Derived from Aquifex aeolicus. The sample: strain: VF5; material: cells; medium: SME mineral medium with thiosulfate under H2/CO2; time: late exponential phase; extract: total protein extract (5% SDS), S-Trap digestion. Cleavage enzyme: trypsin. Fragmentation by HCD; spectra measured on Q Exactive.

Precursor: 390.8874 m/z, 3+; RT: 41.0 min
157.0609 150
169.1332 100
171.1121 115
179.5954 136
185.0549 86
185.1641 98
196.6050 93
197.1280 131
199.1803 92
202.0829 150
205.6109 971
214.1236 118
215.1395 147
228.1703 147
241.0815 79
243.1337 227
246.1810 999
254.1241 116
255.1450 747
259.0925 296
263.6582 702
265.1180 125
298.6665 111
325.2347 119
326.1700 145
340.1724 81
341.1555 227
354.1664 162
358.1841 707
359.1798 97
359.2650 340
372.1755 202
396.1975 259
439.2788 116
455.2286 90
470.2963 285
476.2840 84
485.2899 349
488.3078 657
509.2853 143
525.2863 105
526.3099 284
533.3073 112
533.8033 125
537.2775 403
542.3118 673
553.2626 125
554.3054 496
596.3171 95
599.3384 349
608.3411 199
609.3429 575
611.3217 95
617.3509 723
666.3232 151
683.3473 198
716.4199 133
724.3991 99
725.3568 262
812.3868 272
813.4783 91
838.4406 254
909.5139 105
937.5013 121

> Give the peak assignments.
246.1810 -> y2, 359.2650 -> y3, 488.3078 -> y4, 617.3509 -> y5, 716.4199 -> y6, 813.4783 -> y7, 485.2899 -> y8++, 542.3118 -> y9++, 202.0829 -> b2, 358.1841 -> b3, 179.5954 -> b3++, 554.3054 -> b5, 683.3473 -> b6, 812.3868 -> b7, 228.1703 -> y2-H2O, 470.2963 -> y4-H2O, 599.3384 -> y5-H2O, 476.2840 -> y8-H2O++, 533.3073 -> y9-H2O++, 533.8033 -> y9-NH3++, 185.0549 -> b2-NH3, 340.1724 -> b3-H2O, 341.1555 -> b3-NH3, 537.2775 -> b5-NH3, 666.3232 -> b6-NH3, 526.3099 -> a5, 169.1332 -> internal-PV-CO, 197.1280 -> internal-PV, 215.1395 -> internal-EI-CO, 241.0815 -> internal-EE-H2O, 243.1337 -> internal-EI, 259.0925 -> internal-EE, 326.1700 -> internal-PVE, 354.1664 -> internal-EEI-H2O, 372.1755 -> internal-EEI

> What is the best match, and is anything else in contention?
SNRPVEEIVK
Est. probability: 0.99

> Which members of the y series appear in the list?
y2, y3, y4, y5, y6, y7, y8 and y9.

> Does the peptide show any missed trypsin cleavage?
There are none.

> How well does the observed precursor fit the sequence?
We calculate m/z 390.8874, so the error is -0.1 ppm.